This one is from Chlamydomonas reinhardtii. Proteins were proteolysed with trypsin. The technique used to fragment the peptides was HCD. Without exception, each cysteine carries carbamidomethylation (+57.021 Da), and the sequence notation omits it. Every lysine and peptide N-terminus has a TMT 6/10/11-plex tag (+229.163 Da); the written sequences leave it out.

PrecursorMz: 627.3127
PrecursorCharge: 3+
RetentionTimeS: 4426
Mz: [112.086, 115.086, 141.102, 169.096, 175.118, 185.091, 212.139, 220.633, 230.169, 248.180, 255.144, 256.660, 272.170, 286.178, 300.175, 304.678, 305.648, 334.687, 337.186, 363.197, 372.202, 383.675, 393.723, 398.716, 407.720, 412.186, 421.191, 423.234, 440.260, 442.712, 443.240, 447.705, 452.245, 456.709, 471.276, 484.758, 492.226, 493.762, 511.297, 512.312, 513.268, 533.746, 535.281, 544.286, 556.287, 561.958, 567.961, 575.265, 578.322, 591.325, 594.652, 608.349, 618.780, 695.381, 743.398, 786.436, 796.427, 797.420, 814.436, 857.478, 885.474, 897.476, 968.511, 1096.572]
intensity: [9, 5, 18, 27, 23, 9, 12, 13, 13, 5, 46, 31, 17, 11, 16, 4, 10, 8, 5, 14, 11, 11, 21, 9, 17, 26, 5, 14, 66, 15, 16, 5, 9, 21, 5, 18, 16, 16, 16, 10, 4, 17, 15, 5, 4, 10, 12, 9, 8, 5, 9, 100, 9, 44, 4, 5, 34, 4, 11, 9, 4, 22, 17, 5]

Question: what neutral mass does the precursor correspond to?
With 1.00728 as the proton mass, (m/z − 1.00728) × 3 = 1878.916 Da.

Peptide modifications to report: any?
Yes: phosphorylation on S3.

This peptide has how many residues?
17 amino acid residues.

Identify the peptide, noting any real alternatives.
RGS[Phospho]SSGAATTSPAPAPR
Confidence: 98%

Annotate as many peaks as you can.
112.086: immonium R-NH3, 141.102: int(PA-CO), 169.096: int(PA), 175.118: y1, 185.091: int(SP), 220.633: y4^2, 230.169: cleaved tag, 255.144: y2-NH3, 256.660: b3-H3PO4^2, 272.170: y2, 300.175: b4-H3PO4^2, 304.678: y6^2, 305.648: b3^2, 337.186: int(PAPA), 372.202: b6-H3PO4^2, 383.675: b5-H2O^2, 398.716: y8^2, 407.720: b7-H3PO4^2, 412.186: b6-H2O^2, 421.191: b6^2, 423.234: y4-NH3, 440.260: y4, 443.240: b8-H3PO4^2, 447.705: b7-H2O^2, 456.709: b7^2, 484.758: y10^2, 492.226: b8^2, 493.762: b9-H3PO4^2, 511.297: y5, 512.312: b3-H3PO4, 533.746: b9-H2O^2, 544.286: b10-H3PO4^2, 591.325: y6-NH3, 594.652: precursor-H3PO4^3, 608.349: y6, 695.381: y7, 743.398: b6-H3PO4, 796.427: y8, 814.436: b7-H3PO4, 885.474: b8-H3PO4, 897.476: y9, 968.511: y10, 1096.572: y12

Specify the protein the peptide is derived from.
Uncharacterized protein (CHLRE_02g147750v5, A0A2K3E3S5), residues 303 to 319.

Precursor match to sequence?
The expected m/z is 627.3123, making the error +0.6 ppm.